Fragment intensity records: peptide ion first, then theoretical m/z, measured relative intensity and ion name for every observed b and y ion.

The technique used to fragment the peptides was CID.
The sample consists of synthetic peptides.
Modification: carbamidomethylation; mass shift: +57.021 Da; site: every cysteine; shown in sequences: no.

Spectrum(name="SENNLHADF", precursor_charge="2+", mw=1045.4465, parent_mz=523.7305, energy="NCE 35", msms={166.0863: (20, "y1"), 217.0819: (39, "b2"), 245.1082: (1, "y4^2"), 281.1132: (11, "y2"), 331.1248: (4, "b3"), 348.1590: (2, "b6^2"), 352.1503: (6, "y3"), 383.6776: (2, "b7^2"), 415.6932: (12, "y7^2"), 441.1910: (82, "b8^2"), 445.1678: (9, "b4"), 480.2145: (10, "y8^2"), 489.2092: (45, "y4"), 558.2518: (19, "b5"), 602.2933: (16, "y5"), 695.3107: (17, "b6"), 716.3362: (17, "y6"), 766.3478: (13, "b7"), 830.3792: (100, "y7"), 881.3748: (44, "b8"), 959.4218: (1, "y8")})

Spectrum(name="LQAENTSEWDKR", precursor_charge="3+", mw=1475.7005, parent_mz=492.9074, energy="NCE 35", msms={152.1106: (9, "y2^2"), 175.1190: (5, "y1"), 242.1499: (96, "b2"), 302.6637: (6, "y4^2"), 303.2139: (43, "y2"), 313.1870: (13, "b3"), 367.1850: (1, "y5^2"), 410.7010: (4, "y6^2"), 418.2408: (2, "y3"), 442.2296: (3, "b4"), 461.2249: (5, "y7^2"), 518.2463: (24, "y8^2"), 556.2725: (1, "b5"), 582.7676: (45, "y9^2"), 604.3202: (7, "y4"), 651.8017: (1, "b11^2"), 657.3203: (2, "b6"), 682.3155: (100, "y11^2"), 733.3628: (6, "y5"), 744.3522: (1, "b7"), 820.3948: (3, "y6"), 873.3948: (3, "b8"), 921.4424: (1, "y7"), 1035.4854: (1, "y8"), 1059.4741: (1, "b9"), 1164.5280: (1, "y9"), 1174.5011: (8, "b10")})

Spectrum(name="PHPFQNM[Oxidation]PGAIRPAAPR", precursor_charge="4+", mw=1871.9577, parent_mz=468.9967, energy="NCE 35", msms={172.1080: (1, "y3^2"), 175.1190: (1, "y1"), 223.1381: (1, "y6^3"), 235.1190: (7, "b2"), 240.1237: (1, "b4^2"), 256.1530: (1, "y5^2"), 260.8328: (1, "y7^3"), 272.1717: (1, "y2"), 304.1530: (2, "b5^2"), 332.1717: (1, "b3"), 334.2036: (1, "y6^2"), 335.8699: (21, "y10^3"), 343.2088: (1, "y3"), 361.1745: (7, "b6^2"), 384.8817: (6, "y11^3"), 390.7456: (4, "y7^2"), 414.2459: (1, "y4"), 422.8960: (7, "y12^3"), 426.2641: (20, "y8^2"), 434.6922: (95, "b7^2"), 454.7749: (11, "y9^2"), 454.8960: (11, "b12^3"), 479.2401: (1, "b4"), 483.2185: (1, "b8^2"), 487.2469: (1, "b13^3"), 503.3012: (100, "y10^2"), 510.9260: (1, "b14^3"), 511.2987: (1, "y5"), 511.7293: (1, "b9^2"), 514.6050: (1, "y14^3"), 534.6050: (1, "b15^3"), 546.9559: (16, "y15^3"), 547.2478: (16, "b10^2"), 566.9559: (1, "b16^3"), 576.8190: (3, "y11^2"), 592.6423: (1, "y16^3"), 607.2987: (3, "b5"), 633.8404: (9, "y12^2"), 667.3998: (1, "y6"), 697.8697: (1, "y13^2"), 721.3416: (3, "b6"), 730.3668: (1, "b13^2"), 765.8854: (1, "b14^2"), 771.4039: (1, "y14^2"), 780.4839: (1, "y7"), 801.4039: (1, "b15^2"), 851.5210: (1, "y8"), 868.3770: (3, "b7"), 965.4298: (1, "b8")})

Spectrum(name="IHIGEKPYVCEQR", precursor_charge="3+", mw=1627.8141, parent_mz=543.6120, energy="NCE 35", msms={175.1190: (1, "y1"), 211.1315: (1, "b4^2"), 251.1503: (20, "b2"), 275.6528: (1, "b5^2"), 303.1775: (5, "y2"), 339.7003: (1, "b6^2"), 346.1632: (1, "y5^2"), 364.2343: (10, "b3"), 388.2267: (1, "b7^2"), 421.2558: (1, "b4"), 432.2201: (1, "y3"), 469.7584: (1, "b8^2"), 476.2213: (3, "y7^2"), 519.2925: (1, "b9^2"), 550.2984: (1, "b5"), 592.2508: (4, "y4"), 599.3079: (1, "b10^2"), 604.7900: (1, "y9^2"), 633.3008: (21, "y10^2"), 663.8292: (4, "b11^2"), 678.3933: (1, "b6"), 689.8428: (100, "y11^2"), 691.3192: (13, "y5"), 727.8585: (1, "b12^2"), 758.3723: (2, "y12^2"), 775.4461: (1, "b7"), 854.3825: (1, "y6"), 938.5094: (1, "b8"), 951.4353: (9, "y7"), 1037.5779: (1, "b9"), 1079.5303: (1, "y8"), 1197.6085: (1, "b10"), 1326.6511: (1, "b11")})